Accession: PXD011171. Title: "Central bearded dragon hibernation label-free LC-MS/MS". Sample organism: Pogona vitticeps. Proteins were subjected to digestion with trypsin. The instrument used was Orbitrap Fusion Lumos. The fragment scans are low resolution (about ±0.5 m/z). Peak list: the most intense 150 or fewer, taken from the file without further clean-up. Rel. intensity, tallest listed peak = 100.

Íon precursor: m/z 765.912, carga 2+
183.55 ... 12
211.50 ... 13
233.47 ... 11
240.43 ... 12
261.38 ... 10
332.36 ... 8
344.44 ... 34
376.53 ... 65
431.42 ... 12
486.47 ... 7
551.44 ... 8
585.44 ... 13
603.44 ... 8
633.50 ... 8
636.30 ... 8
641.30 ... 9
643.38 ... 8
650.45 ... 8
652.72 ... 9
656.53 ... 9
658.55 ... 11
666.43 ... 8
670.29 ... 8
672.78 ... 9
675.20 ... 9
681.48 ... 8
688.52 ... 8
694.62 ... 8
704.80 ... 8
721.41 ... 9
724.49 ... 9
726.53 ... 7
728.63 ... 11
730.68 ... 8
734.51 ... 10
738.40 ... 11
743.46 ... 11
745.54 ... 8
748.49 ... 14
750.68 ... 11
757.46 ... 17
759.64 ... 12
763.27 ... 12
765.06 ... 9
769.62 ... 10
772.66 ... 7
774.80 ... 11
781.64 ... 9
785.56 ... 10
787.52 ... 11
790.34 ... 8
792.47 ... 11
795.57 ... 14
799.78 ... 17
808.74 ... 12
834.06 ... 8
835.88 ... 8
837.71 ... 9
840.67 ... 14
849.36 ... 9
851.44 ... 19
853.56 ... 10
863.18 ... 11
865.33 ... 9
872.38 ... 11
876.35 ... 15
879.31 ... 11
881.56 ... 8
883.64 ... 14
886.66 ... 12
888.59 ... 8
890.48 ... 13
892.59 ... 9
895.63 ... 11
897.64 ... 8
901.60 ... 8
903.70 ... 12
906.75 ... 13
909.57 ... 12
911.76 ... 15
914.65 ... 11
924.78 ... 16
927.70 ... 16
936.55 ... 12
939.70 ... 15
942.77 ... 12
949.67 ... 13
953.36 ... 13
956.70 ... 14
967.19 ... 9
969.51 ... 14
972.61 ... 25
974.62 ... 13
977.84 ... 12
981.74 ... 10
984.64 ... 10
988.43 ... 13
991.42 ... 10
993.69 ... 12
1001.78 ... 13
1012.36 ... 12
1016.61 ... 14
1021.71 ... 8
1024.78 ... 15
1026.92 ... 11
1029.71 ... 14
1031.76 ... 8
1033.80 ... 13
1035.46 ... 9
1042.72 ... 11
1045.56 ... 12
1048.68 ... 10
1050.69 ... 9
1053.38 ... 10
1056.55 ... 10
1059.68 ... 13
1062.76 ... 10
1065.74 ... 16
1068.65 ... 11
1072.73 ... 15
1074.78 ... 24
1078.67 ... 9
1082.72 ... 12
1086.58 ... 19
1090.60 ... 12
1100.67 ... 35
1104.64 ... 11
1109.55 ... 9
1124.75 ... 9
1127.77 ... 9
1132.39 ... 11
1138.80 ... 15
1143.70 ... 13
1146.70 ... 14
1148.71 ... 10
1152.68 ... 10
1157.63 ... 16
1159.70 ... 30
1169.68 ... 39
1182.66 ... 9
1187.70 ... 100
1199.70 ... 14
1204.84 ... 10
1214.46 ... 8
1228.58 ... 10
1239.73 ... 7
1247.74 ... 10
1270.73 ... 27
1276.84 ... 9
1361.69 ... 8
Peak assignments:
ion	m/z
y3	344.44
y7	688.52
y10	1086.58
y11	1199.70
y12	1270.73
b3	332.36
b8	972.61
b9	1029.71
b10	1100.67
b11	1187.70
y7-H2O	670.29
y11-NH3	1182.66
b11-H2O	1169.68
Best candidate: FLALLREEGASPLD
Est. probability: 0.99
Elemental formula: C69H111N17O22 | Calculated monoisotopic mass: 1529.8090 Da | Backbone bonds with an ion: 8 of 13 | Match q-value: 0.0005 | Precursor neutral mass: 1529.809 Da | Residues whose order the peaks leave open: F1-L2, L5-E7, P12-D14